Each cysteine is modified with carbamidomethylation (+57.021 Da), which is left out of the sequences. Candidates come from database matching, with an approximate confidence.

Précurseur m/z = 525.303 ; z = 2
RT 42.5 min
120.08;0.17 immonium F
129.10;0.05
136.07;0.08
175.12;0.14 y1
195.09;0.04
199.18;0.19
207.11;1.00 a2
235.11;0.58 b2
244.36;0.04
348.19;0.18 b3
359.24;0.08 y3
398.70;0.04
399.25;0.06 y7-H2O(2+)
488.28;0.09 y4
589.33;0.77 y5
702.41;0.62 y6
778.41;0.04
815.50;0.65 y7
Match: SFLITEALR, near certain, 99%
Mods: none
Monoisotopic mass: 1048.5917 Da
Explained intensity: 90%
Backbone bonds with an ion: 6 of 8
Order not shown by the fragments: S1-F2, A7-L8

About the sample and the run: Protease used: trypsin. Mass spectrometer: Orbitrap Exploris 480. Fragmentation method: HCD.